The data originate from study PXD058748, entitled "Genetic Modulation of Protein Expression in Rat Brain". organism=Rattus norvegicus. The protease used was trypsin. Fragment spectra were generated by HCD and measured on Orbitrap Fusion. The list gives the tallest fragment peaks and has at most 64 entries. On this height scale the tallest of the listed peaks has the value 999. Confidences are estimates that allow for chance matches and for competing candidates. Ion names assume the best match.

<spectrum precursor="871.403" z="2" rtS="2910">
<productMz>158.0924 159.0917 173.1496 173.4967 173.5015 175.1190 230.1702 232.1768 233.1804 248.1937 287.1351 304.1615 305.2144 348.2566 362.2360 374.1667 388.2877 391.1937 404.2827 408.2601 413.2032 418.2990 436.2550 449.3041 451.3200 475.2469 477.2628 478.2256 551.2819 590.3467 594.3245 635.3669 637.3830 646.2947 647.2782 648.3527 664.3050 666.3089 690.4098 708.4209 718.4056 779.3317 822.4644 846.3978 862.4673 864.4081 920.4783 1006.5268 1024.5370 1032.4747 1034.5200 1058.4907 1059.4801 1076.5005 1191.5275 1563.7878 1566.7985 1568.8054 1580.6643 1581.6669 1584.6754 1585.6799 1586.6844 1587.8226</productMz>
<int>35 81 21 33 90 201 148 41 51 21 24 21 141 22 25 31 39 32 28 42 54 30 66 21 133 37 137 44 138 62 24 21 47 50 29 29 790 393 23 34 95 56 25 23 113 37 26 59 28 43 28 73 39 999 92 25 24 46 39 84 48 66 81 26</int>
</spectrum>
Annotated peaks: 1076.5005 y9, 664.3050 y5, 666.3089 b3, 175.1190 y1, 305.2144 intact tag, 551.2819 b2, 1191.5275 y10, 159.0917 Imm-W, 1058.4907 y9-H2O, 436.2550 b1, 779.3317 y6, 413.2032 int. DPTV, 646.2947 y5-H2O, 478.2256 y4, 408.2601 a1, 1059.4801 y9-NH3, 864.4081 b5, 158.0924 y1-NH3, 391.1937 y3, 374.1667 y3-NH3, 647.2782 y5-NH3, 287.1351 y2-NH3, 846.3978 b5-H2O, 304.1615 y2
Rank 1: (+304.21)-MDDPTVDWSSER [99%]
Elemental formula: C67[13C]7H113N17[15N]2O27S; Protein's organism: Rattus norvegicus